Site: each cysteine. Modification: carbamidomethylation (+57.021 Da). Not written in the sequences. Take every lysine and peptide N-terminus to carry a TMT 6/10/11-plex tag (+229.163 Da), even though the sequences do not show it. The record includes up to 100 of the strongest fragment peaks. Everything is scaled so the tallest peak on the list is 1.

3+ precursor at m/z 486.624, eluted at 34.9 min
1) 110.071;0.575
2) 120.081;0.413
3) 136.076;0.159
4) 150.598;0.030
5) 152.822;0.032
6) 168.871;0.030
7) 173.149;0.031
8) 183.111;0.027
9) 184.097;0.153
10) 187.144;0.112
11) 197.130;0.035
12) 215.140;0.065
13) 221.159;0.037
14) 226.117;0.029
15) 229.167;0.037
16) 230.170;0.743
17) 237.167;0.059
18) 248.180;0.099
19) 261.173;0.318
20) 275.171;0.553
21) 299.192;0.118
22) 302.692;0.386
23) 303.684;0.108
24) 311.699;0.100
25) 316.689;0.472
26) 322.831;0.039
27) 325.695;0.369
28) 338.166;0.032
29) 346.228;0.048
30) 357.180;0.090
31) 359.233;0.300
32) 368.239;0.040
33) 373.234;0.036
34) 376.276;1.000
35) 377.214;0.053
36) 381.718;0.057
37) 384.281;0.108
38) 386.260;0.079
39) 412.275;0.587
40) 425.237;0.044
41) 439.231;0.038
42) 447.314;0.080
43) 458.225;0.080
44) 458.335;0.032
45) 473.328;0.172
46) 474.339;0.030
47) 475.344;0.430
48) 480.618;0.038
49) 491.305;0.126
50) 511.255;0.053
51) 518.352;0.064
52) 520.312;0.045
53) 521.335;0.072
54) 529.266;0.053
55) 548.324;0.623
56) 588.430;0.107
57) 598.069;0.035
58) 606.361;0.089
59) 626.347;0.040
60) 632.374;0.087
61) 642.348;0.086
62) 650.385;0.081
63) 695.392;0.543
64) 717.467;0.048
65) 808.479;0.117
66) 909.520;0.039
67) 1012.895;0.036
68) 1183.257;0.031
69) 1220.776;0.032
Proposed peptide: S[Dehydrated]LHTLFGDK 90%
PTMs: dehydration on S1
Elemental formula: C62[13C]8H110N14[15N]2O17
Calculated mass: 1456.8444 Da
Explained intensity: 63%
Protein: Albumin (ALB, P02768)
Position in protein: 89-97
Taxon: Homo sapiens
Residues the ladder does not order: none
Peak annotations: 376.276 y1; 230.170 cleaved tag; 548.324 y3; 412.275 b2; 110.071 immonium H; 275.171 b3 2+; 695.392 y4; 316.689 b4-H2O 2+; 120.081 immonium F; 325.695 b4 2+; 491.305 y2; 299.192 b1; 808.479 y5; 187.144 internal-TL-CO; 384.281 a2; 632.374 b4-H2O; 650.385 b4; 521.335 a3; 215.140 internal-TL; 909.520 y6; 480.618 precursor-H2O 3+; 373.234 b5-H2O 2+; 197.130 internal-TL-H2O

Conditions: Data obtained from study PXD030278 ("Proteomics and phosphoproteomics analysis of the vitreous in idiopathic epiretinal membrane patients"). Species of origin: Homo sapiens. The proteins had been digested by trypsin. MS instrument: Orbitrap Exploris 480 | fragmentation: HCD.